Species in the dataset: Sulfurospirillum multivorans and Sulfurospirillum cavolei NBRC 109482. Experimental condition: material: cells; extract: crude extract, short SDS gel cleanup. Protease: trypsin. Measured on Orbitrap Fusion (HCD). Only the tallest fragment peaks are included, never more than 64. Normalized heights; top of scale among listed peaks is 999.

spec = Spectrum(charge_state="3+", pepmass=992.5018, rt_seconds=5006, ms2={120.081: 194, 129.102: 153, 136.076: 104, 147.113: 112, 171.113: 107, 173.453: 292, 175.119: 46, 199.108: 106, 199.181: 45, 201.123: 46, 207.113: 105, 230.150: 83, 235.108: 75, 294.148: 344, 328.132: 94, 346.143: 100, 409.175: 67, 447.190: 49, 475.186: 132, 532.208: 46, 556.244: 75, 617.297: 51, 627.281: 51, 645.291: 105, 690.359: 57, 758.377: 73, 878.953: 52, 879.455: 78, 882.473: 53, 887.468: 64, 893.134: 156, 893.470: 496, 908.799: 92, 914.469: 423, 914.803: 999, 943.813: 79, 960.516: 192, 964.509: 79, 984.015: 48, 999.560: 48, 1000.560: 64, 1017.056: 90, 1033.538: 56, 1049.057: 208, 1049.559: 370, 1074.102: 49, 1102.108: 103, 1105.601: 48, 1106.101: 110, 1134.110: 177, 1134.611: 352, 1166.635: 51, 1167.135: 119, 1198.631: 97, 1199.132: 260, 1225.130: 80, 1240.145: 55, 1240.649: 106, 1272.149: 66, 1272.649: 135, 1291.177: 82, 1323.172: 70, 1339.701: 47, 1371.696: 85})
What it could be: {"FSPTM[Oxidation]EGLLGVATLATGRPVYLEFDM[Oxidation]K": "good, 90%"}
PTMs: oxidation on M5 and oxidation on M26; Calculated mass: 2974.4820 Da; Precursor error: +0.5 ppm; Backbone bonds with an ion: 12 of 26; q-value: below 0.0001; Precursor neutral mass: 2974.484 Da; Order taken from the database: F1-S2, P3-T4, L9-V11, T13-E23
Marked peaks:
m/z 120.081: immonium F
m/z 129.102: y1-H2O
m/z 136.076: immonium Y
m/z 147.113: y1
m/z 207.113: a2
m/z 230.150: y2-CH4SO
m/z 235.108: b2
m/z 294.148: y2
m/z 328.132: internal PTM[Oxidation]-H2O
m/z 346.143: internal PTM[Oxidation]
m/z 409.175: y3
m/z 447.190: internal M[Oxidation]EGL
m/z 475.186: internal PTM[Oxidation]E
m/z 532.208: internal PTM[Oxidation]EG
m/z 556.244: y4
m/z 645.291: b6-CH4SO
m/z 878.953: y15(2+)
m/z 879.455: y15(2+) M+1
m/z 882.473: y16-CH4SO(2+)
m/z 914.469: y16(2+)
m/z 1017.056: y19-CH4SO(2+)
m/z 1049.057: y19(2+)
m/z 1049.559: y19(2+) M+1
m/z 1102.108: y21-CH4SO(2+)
m/z 1105.601: y20(2+)
m/z 1106.101: y20(2+) M+1
m/z 1134.110: y21(2+)
m/z 1134.611: y21(2+) M+1
m/z 1166.635: y22-CH4SO(2+)
m/z 1167.135: y22-CH4SO(2+) M+1
m/z 1198.631: y22(2+)
m/z 1199.132: y22(2+) M+1
m/z 1240.145: y23-CH4SO(2+)
m/z 1240.649: y23-CH4SO(2+) M+1
m/z 1272.149: y23(2+)
m/z 1272.649: y23(2+) M+1